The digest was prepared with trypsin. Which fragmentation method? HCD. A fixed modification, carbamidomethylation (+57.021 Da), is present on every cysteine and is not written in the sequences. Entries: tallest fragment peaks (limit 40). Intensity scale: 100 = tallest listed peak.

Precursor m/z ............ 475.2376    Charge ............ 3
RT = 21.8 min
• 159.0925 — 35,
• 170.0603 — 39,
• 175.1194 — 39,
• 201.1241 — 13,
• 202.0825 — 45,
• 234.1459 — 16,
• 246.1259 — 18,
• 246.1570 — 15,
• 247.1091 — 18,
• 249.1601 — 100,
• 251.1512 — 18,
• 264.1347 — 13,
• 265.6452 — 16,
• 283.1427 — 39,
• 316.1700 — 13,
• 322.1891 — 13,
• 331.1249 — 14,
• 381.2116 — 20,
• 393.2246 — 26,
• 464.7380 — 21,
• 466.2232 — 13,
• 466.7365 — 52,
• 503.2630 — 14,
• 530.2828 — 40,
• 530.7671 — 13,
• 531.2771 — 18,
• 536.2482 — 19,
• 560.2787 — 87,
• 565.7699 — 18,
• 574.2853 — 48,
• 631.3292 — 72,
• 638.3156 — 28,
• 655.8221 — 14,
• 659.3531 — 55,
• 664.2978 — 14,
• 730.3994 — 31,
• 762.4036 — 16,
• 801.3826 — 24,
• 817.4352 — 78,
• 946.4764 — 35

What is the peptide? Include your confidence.
LYSNESVTHAFR
Est. probability: 0.99
Close rivals: none

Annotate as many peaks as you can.
175.1194 [y1]; 201.1241 [internal VT]; 202.0825 [internal SN]; 249.1601 [a2]; 265.6452 [y4++]; 316.1700 [y5++]; 322.1891 [y2]; 331.1249 [internal SNE]; 393.2246 [y3]; 464.7380 [y8-H2O++]; 530.2828 [y4]; 530.7671 [y9++]; 565.7699 [y10-NH3++]; 574.2853 [y10++]; 631.3292 [y5]; 655.8221 [y11++]; 730.3994 [y6]; 817.4352 [y7]; 946.4764 [y8]

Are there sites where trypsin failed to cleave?
It has none.